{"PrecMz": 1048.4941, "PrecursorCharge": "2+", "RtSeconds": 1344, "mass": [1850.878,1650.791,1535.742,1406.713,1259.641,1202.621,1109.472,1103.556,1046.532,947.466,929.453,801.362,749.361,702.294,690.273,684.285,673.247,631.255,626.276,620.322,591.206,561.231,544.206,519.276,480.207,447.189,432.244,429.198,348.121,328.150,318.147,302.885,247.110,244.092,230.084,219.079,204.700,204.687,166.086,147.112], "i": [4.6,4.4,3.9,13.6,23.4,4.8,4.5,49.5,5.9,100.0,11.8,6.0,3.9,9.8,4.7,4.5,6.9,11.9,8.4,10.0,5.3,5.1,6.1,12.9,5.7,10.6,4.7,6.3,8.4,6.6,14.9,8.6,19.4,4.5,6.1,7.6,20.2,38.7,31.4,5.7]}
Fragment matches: y1 +K 147.11, y4 +DAV 432.24, y5 +S 519.28, y6 +T 620.32, y7 +E 749.36, y9 +PT 947.47, y10 +V 1046.53, y11 +G 1103.56, y12 +V 1202.62, y13 +G 1259.64, y14 +F 1406.71, y15 +E 1535.74, b2 +VM(ox) 247.11, b3 +A 318.15, b4 +E 447.19, b5 +N 561.23, b6 +E 690.27, y9-H2O 929.45, b5-NH3 544.21, b6-CH4SO 626.28, b6-NH3 673.25, internal M(ox)A 219.08, internal EN 244.09, internal PTE 328.15, internal M(ox)AE 348.12, internal PTET 429.20, internal PTETSD 631.26
Peptide: VM(ox)AENEFGVGVPTETSDAVK
Confidence in the match: 99%
Formula: C89H142N22O34S | Precursor mass error: -2.1 ppm | Matched intensity: 71% | Backbone bonds with an ion: 15 of 19 | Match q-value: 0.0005 | Protein's organism: Mus musculus | Neutral mass: 2094.974 Da | Order not fixed by the main ion series: V1-M2, P12-T13, D17-V19

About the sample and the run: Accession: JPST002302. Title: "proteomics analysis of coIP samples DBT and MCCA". The sample is from Mus musculus. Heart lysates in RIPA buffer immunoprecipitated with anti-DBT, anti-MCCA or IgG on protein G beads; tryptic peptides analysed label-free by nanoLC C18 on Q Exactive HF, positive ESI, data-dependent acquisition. Sample conditions: genotype: wild type; treatment: IgG control pull-down. Proteins were subjected to digestion with trypsin. Tandem mass spectra were obtained by HCD.